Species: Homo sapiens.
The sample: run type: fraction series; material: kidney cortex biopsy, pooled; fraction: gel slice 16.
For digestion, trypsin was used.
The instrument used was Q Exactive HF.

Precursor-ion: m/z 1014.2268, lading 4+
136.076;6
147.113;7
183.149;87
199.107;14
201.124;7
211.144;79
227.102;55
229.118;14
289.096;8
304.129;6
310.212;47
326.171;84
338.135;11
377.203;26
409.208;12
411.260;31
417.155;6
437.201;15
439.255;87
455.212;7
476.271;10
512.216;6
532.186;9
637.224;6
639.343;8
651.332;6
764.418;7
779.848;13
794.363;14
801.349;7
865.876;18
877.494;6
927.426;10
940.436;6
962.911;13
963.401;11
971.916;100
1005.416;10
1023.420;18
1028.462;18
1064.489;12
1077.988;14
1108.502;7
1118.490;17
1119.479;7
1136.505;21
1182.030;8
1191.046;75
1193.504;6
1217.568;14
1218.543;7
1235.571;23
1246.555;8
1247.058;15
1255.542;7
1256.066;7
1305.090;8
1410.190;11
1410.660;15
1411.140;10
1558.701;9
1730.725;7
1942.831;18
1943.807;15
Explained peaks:
147.11,y1 +K
377.20,y3 +TE
476.27,y4 +V
639.34,y5 +Y
927.43,y7 +C(cam)Q
1064.49,y8 +H
1193.50,y9 +E
1558.70,y12 +HDL
779.85,y12^2
1730.73,y14 +GD
865.88,y14^2
1942.83,y16 +PD
971.92,y16^2
1028.46,y17^2 +I
1077.99,y18^2 +V
1191.05,y20^2 +PE
794.36,y20^3
1255.54,y21^2 +E
1305.09,y22^2 +V
1410.19,y24^2 +PI
940.44,y24^3
1023.42,b9
1136.51,b10 +L
1235.57,b11 +V
455.21,y7-18^2
962.91,y16-18^2
963.40,y16-17^2
1182.03,y20-18^2
1246.56,y21-18^2
1247.06,y21-17^2
304.13,b3-18
1005.42,b9-18
1118.49,b10-18
1119.48,b10-17
1217.57,b11-18
1218.54,b11-17
1108.50,a10
183.15,internal PI-28
199.11,internal EP-28
201.12,internal SI
211.14,internal PI
227.10,internal EP
229.12,internal VE
289.10,internal C(cam)Q
310.21,internal LVP
326.17,internal VEP
417.16,internal C(cam)QQ
439.26,internal PIVE
532.19,internal C(cam)QQN(deam)
637.22,internal PDGDHD
651.33,internal PEVIPD
136.08,Y immonium
Possible peptides:
1. YASIC(cam)QQN(deam)GLVPIVEPEVIPDGDHDLEHC(cam)QYVTEK, probability 0.80
2. YASIC(cam)Q(deam)QNGLVPIVEPEVIPDGDHDLEHC(cam)QYVTEK, probability 0.05
3. YASIC(cam)QQ(deam)NGLVPIVEPEVIPDGDHDLEHC(cam)QYVTEK, probability 0.05
The fragments leave the site open.
From protein: Fructose-bisphosphate aldolase B (ALDOB, P05062)
Residues: 174-208
Protein's organism: Homo sapiens
Precursor neutral mass: 4052.878 Da